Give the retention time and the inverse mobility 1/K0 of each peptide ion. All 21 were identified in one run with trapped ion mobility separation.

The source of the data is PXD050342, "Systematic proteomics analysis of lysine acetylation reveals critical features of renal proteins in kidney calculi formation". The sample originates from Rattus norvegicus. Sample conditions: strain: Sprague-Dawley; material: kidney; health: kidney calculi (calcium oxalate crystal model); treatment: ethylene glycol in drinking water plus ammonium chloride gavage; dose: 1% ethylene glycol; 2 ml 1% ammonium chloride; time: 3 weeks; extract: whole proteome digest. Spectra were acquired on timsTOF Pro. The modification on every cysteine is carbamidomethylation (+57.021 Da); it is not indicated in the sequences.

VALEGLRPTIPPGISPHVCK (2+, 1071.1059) RT 55.5 min; 1/K0 = 1.291
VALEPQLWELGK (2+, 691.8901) RT 72.1 min; 1/K0 = 1.001
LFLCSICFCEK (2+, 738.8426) RT 69.4 min; 1/K0 = 1.030
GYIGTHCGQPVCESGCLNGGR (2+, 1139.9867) RT 23.5 min; 1/K0 = 1.228
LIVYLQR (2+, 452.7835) RT 45.0 min; 1/K0 = 0.817
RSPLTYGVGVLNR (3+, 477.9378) RT 42.6 min; 1/K0 = 0.813
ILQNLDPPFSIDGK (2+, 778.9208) RT 68.6 min; 1/K0 = 1.053
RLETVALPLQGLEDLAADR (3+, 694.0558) RT 79.2 min; 1/K0 = 0.895
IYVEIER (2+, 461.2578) RT 32.7 min; 1/K0 = 0.842
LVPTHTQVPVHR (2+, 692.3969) RT 14.2 min; 1/K0 = 1.020
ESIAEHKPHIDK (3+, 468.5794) RT 8.0 min; 1/K0 = 0.769
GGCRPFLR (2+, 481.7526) RT 14.2 min; 1/K0 = 0.850
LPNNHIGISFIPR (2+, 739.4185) RT 54.2 min; 1/K0 = 1.040
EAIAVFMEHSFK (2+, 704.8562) RT 58.2 min; 1/K0 = 1.072
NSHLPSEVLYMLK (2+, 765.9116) RT 63.8 min; 1/K0 = 1.064
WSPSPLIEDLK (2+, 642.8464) RT 67.7 min; 1/K0 = 0.962
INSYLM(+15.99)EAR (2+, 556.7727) RT 19.1 min; 1/K0 = 0.906
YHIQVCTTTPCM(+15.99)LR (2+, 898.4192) RT 35.0 min; 1/K0 = 1.130
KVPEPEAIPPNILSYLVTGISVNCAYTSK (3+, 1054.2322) RT 82.3 min; 1/K0 = 1.126
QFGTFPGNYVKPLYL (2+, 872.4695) RT 79.0 min; 1/K0 = 1.138
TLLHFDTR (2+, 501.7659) RT 32.6 min; 1/K0 = 0.888